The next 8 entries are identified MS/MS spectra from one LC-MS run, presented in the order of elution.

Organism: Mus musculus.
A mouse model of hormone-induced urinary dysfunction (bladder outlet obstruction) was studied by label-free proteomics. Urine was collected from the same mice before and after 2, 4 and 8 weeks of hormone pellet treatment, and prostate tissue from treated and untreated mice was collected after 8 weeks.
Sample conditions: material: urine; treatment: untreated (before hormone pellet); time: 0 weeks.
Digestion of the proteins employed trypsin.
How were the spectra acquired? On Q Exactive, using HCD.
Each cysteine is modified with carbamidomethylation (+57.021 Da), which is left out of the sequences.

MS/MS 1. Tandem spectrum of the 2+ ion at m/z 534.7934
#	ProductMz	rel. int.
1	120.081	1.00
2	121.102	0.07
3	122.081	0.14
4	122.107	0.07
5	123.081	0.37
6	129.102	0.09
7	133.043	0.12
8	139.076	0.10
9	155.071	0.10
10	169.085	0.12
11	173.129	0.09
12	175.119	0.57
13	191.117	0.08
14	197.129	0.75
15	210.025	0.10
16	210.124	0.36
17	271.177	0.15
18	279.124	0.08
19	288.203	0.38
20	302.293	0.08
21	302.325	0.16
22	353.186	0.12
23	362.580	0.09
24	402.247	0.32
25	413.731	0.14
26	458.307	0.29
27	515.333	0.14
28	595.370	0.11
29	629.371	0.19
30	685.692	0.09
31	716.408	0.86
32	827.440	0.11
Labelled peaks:
175.119: y(1) +R
288.203: y(2) +I
402.247: y(3) +N
515.333: y(4) +L
629.371: y(5) +N
716.408: y(6) +S
353.186: b(3) +[Gln->pyro-Glu]-QIQ
271.177: y(2)-NH3
827.440: y(7)-NH3
413.731: y(7)-H2O²⁺
197.129: a(2)
What it could be:
1. [Gln->pyro-Glu]-QIQSNLNIR, probability 99%
Error: -0.1 ppm; Source protein: Lymphocyte antigen 86 (Ly86, O88188); Position in protein: 61-69; Taxon: Mus musculus; Precursor neutral mass: 1067.572 Da

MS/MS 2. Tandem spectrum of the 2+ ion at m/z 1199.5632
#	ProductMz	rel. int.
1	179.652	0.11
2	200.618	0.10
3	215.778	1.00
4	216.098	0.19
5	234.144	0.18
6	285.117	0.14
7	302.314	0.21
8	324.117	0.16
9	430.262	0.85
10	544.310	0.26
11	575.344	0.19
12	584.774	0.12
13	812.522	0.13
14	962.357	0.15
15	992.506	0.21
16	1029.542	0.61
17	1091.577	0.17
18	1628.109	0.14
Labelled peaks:
234.144: y(2) +SK
430.262: y(4) +PV
544.310: y(5) +N
992.506: y(9)
1091.577: y(10) +V
216.098: b(2) +QS
285.117: b(3)-H2O
962.357: b(9)-NH3
What it could be:
1. QSSVSCDQSSQLVSM[Oxidation]TLNPVSK, probability 90%
Error: -1.4 ppm; Source protein: Polymeric immunoglobulin receptor (Pigr, O70570); Position in protein: 517-538; Taxon: Mus musculus; Precursor neutral mass: 2397.112 Da

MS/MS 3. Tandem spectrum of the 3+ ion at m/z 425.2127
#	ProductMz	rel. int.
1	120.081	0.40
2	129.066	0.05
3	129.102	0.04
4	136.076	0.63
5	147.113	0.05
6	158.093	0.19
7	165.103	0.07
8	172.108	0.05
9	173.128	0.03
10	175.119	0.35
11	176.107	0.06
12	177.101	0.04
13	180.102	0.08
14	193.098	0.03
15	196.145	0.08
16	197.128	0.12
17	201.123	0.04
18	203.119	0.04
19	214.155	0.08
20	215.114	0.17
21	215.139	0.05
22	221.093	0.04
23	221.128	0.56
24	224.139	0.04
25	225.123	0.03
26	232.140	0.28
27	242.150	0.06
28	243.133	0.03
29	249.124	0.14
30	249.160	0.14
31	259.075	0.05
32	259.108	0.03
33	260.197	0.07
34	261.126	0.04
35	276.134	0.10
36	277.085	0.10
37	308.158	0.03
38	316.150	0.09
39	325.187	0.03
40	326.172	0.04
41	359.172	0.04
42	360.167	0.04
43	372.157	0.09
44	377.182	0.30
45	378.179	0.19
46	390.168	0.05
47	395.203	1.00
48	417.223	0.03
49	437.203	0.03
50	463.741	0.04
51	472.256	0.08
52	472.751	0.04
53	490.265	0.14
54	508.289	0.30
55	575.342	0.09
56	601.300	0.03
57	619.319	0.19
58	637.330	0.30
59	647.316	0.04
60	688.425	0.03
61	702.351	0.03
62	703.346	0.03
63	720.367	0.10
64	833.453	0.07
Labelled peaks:
175.119: y(1) +R
232.140: y(2) +G
395.203: y(3) +Y
508.289: y(4) +L
637.330: y(5) +E
249.124: b(2) +TF
377.182: b(3) +Q
490.265: b(4) +L
158.093: y(1)-NH3
215.114: y(2)-NH3
378.179: y(3)-NH3
619.319: y(5)-H2O
720.367: y(6)-CH4SO
833.453: y(7)-CH4SO
359.172: b(3)-H2O
472.256: b(4)-H2O
221.128: a(2)
193.098: int(YG-CO)
214.155: int(QL-CO)
215.139: int(EL-CO)
221.093: int(YG)
225.123: int(EL-H2O)
242.150: int(QL)
243.133: int(EL)
259.075: int(M[Oxidation]E-H2O)
261.126: int(LM[Oxidation])
276.134: int(FQ)
277.085: int(M[Oxidation]E)
372.157: int(LM[Oxidation]E-H2O)
390.168: int(LM[Oxidation]E)
120.081: Imm-F
136.076: Imm-Y
What it could be:
1. TFQLM[Oxidation]ELYGR, probability 99%
Error: -0.8 ppm; Precursor neutral mass: 1272.616 Da

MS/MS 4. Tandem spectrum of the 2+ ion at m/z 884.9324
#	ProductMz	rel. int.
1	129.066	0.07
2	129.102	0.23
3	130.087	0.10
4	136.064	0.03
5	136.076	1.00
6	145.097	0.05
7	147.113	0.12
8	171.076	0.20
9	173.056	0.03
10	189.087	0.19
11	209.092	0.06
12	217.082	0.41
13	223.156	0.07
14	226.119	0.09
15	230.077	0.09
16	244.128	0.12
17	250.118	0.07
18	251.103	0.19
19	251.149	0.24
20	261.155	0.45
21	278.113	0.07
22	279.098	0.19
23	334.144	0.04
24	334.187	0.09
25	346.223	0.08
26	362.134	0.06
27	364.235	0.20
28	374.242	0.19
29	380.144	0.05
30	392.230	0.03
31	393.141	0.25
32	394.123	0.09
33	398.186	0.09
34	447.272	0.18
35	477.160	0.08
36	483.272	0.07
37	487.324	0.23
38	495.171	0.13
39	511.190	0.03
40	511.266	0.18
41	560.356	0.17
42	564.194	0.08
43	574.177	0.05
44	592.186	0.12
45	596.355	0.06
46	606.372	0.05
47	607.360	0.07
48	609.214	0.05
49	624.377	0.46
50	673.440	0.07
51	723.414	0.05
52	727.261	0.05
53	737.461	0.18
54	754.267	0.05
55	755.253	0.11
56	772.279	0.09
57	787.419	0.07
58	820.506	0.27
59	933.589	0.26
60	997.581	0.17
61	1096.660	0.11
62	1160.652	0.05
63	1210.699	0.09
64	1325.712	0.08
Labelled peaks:
147.113: y(1) +K
261.155: y(2) +N
374.242: y(3) +I
487.324: y(4) +L
624.377: y(5) +H
737.461: y(6) +I
997.581: y(8) +IM[Oxidation]
1160.652: y(9) +Y
217.082: b(2) +TD
380.144: b(3) +Y
495.171: b(4) +D
609.214: b(5) +N
772.279: b(6) +Y
129.102: y(1)-H2O
130.087: y(1)-NH3
244.128: y(2)-NH3
607.360: y(5)-NH3
820.506: y(7)-CH4SO
933.589: y(8)-CH4SO
1210.699: y(10)-CH4SO
1325.712: y(11)-CH4SO
362.134: b(3)-H2O
477.160: b(4)-H2O
592.186: b(5)-NH3
754.267: b(6)-H2O
755.253: b(6)-NH3
189.087: a(2)
223.156: int(IH-CO)
230.077: int(DN)
250.118: int(NY-CO)
251.103: int(DY-CO)
251.149: int(IH)
278.113: int(NY)
279.098: int(DY)
364.235: int(IHL)
393.141: int(YDN)
394.123: int(DYD)
398.186: int(M[Oxidation]IH)
511.266: int(IM[Oxidation]IH)
136.076: Imm-Y
What it could be:
1. TDYDNYIM[Oxidation]IHLINK, probability 99%
Error: +0.0 ppm; Precursor neutral mass: 1767.850 Da

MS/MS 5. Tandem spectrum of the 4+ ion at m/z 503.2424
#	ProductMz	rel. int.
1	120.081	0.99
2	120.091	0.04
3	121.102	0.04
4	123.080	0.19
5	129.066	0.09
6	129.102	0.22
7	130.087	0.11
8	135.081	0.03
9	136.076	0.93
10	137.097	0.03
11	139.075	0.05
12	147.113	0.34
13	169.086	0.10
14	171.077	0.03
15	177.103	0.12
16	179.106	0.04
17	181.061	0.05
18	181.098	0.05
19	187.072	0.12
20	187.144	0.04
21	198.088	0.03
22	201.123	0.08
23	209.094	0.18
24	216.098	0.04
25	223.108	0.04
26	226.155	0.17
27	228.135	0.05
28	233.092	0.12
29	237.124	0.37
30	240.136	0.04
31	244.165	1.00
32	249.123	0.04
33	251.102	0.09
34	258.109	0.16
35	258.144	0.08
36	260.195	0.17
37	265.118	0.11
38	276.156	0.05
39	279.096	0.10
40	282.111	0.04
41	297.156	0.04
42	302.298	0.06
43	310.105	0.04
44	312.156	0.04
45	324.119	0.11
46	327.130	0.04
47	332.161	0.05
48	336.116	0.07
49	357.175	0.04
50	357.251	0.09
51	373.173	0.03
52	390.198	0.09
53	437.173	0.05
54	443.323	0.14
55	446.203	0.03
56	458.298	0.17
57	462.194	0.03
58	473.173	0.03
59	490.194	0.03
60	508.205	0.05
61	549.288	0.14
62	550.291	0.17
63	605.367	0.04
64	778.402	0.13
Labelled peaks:
147.113: y(1) +K
244.165: y(2) +P
357.251: y(3) +I
458.298: y(4) +T
605.367: y(5) +F
129.066: b(2) +AG
258.109: b(3) +E
508.205: b(5) +YS
129.102: y(1)-H2O
130.087: y(1)-NH3
226.155: y(2)-H2O
490.194: b(5)-H2O
187.072: int(GE)
198.088: int(NT-H2O)
201.123: int(VT)
216.098: int(NT)
223.108: int(YS-CO)
233.092: int(YS-H2O)
237.124: int(TY-CO)
249.123: int(TF)
251.102: int(YS)
265.118: int(TY)
279.096: int(YD)
120.081: Imm-F
136.076: Imm-Y
What it could be:
1. AGEYSVTYDGFNTFTIPK, probability 90%
Error: -0.7 ppm; Precursor neutral mass: 2008.940 Da

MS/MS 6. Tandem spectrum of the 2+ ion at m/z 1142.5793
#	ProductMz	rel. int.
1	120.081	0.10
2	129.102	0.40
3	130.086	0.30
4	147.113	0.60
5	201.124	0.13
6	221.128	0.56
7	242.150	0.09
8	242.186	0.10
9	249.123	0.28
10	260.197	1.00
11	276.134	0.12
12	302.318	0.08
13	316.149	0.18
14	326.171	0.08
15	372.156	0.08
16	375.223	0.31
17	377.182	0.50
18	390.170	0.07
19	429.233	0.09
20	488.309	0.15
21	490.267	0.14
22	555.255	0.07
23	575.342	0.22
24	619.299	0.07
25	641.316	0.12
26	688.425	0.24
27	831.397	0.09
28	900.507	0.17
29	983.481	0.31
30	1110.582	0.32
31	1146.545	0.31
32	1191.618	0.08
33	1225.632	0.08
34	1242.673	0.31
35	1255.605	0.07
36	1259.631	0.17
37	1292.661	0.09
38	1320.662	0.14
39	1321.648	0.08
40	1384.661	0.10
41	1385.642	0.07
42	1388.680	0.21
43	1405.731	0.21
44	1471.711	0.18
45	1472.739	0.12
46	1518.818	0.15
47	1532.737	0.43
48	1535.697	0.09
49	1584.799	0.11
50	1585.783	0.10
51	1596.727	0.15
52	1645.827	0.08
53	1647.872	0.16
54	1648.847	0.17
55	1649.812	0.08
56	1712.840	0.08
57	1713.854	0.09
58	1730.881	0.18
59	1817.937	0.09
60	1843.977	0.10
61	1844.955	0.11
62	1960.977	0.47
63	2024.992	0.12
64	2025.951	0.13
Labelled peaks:
147.113: y(1) +K
260.197: y(2) +I
375.223: y(3) +D
488.309: y(4) +L
575.342: y(5) +S
688.425: y(6) +L
900.507: y(8) +PD
1242.673: y(11) +GRE
1405.731: y(12) +Y
1518.818: y(13) +L
1647.872: y(14) +E
249.123: b(2) +TF
377.182: b(3) +Q
490.267: b(4) +L
1255.605: b(10)
1384.661: b(11) +E
1596.727: b(13) +PD
2024.992: b(17)
129.102: y(1)-H2O
130.086: y(1)-NH3
242.186: y(2)-H2O
1225.632: y(11)-NH3
1843.977: y(16)-CH4SO
619.299: b(5)-H2O
1191.618: b(10)-CH4SO
1320.662: b(11)-CH4SO
1532.737: b(13)-CH4SO
1645.827: b(14)-CH4SO
1960.977: b(17)-CH4SO
221.128: a(2)
1110.582: precursor-CH4SO²⁺
201.124: int(LS)
242.150: int(QL)
276.134: int(FQ)
316.149: int(DLS)
326.171: int(PDL)
390.170: int(LM[Oxidation]E)
429.233: int(DLSL)
641.316: int(PDLSLD)
120.081: Imm-F
What it could be:
1. TFQLM[Oxidation]ELYGREPDLSLDIK, probability 99%
Error: -0.7 ppm; Source protein: Major urinary protein 3 (Mup3, P04939); Position in protein: 135-153; Taxon: Mus musculus; Precursor neutral mass: 2283.144 Da

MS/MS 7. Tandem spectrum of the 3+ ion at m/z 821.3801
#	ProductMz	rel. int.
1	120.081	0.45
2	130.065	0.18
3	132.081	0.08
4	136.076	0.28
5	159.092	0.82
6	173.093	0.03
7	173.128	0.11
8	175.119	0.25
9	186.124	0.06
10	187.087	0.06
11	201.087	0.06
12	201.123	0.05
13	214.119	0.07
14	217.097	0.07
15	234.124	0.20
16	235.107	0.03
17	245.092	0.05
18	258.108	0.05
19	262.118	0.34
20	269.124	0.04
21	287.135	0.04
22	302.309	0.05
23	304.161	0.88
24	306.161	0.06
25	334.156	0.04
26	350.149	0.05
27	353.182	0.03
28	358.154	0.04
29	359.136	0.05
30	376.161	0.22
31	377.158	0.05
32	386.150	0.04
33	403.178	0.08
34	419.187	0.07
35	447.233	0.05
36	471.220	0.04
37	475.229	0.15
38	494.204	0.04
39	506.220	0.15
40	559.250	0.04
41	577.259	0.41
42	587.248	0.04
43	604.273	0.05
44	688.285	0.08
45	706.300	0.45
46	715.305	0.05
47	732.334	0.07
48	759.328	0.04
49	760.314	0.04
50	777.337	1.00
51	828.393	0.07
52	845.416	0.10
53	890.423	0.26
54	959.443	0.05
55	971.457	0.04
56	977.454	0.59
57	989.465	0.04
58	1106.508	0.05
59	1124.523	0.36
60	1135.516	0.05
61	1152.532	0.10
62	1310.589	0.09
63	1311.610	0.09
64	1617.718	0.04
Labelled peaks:
175.119: y(1) +R
304.161: y(2) +E
419.187: y(3) +D
506.220: y(4) +S
577.259: y(5) +A
706.300: y(6) +E
777.337: y(7) +A
890.423: y(8) +I
977.454: y(9) +S
1124.523: y(10) +F
1617.718: y(14)
262.118: b(2) +NF
376.161: b(3) +N
475.229: b(4) +V
604.273: b(5) +E
732.334: b(6) +Q
845.416: b(7) +I
989.465: b(9) +SG
1152.532: b(10) +Y
287.135: y(2)-NH3
559.250: y(5)-H2O
688.285: y(6)-H2O
759.328: y(7)-H2O
760.314: y(7)-NH3
959.443: y(9)-H2O
1106.508: y(10)-H2O
245.092: b(2)-NH3
358.154: b(3)-H2O
359.136: b(3)-NH3
587.248: b(5)-NH3
715.305: b(6)-NH3
828.393: b(7)-NH3
971.457: b(9)-H2O
1135.516: b(10)-NH3
234.124: a(2)
447.233: a(4)
173.093: int(AE-CO)
173.128: int(IS-CO)
186.124: int(NV-CO)
201.087: int(AE)
201.123: int(IS)
214.119: int(NV)
217.097: int(FS-H2O)
235.107: int(FS)
258.108: int(EQ)
306.161: int(WF-CO)
334.156: int(WF)
350.149: int(YW)
471.220: int(NVEQ)
494.204: int(SGYW)
120.081: Imm-F
136.076: Imm-Y
159.092: Imm-W
What it could be:
1. NFNVEQISGYWFSIAEASDER, probability 99%
Error: -0.1 ppm; Source protein: Major urinary protein 21 (Mup21, Q80YX8); Position in protein: 28-48; Taxon: Mus musculus; Precursor neutral mass: 2461.118 Da

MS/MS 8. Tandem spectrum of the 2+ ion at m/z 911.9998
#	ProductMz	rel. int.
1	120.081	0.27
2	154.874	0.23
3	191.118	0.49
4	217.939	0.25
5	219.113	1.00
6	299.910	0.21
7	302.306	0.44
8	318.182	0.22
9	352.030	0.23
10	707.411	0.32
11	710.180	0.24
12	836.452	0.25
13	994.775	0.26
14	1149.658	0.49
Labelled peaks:
707.411: y(6)
836.452: y(7) +E
1149.658: y(10) +TVL
219.113: b(2) +AF
318.182: b(3) +V
191.118: a(2)
120.081: Imm-F
What it could be:
1. AFVENITVLENSLVFK, probability 90%
Error: -1.4 ppm; Precursor neutral mass: 1821.985 Da